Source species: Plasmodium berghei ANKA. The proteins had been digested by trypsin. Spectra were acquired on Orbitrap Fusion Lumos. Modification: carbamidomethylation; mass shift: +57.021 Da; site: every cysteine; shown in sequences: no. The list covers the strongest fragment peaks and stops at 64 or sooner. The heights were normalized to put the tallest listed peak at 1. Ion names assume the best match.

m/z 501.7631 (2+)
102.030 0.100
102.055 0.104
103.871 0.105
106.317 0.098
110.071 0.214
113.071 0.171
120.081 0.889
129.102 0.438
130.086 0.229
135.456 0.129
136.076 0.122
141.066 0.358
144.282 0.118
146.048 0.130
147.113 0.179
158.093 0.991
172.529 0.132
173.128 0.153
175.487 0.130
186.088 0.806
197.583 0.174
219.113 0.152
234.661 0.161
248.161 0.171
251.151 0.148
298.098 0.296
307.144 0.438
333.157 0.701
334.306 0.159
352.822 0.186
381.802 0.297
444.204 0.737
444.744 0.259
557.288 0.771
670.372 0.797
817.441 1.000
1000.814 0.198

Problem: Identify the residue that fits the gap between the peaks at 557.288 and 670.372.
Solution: That is a gap of 113.084, so it matches leucine or isoleucine (L/I) (residue mass 113.084).

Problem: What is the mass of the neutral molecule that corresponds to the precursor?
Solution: Applying (m/z − 1.00728) × 2 yields 1001.512 Da.

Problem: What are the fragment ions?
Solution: 110.071 -> imm. H, 120.081 -> imm. F, 129.102 -> y1-H2O, 130.086 -> y1-NH3, 147.113 -> y1, 158.093 -> a2, 186.088 -> b2, 219.113 -> int AF, 251.151 -> int IH, 298.098 -> int HC, 307.144 -> y2, 333.157 -> b3, 444.204 -> y3, 444.744 -> y7++, 557.288 -> y4, 670.372 -> y5, 817.441 -> y6

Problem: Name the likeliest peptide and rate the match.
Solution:
- NAFIIHCK, probability 99%

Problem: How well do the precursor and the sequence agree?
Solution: Computed m/z 501.7631, giving 0.0 ppm error.

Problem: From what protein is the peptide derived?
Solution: ATP-dependent RNA helicase DDX60, putative (PBANKA_0418000, A0A509AKV6), residues 170 to 177.

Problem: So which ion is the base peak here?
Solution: m/z 817.441 = y6; the last 6 residues (FIIHCK), charge 1+.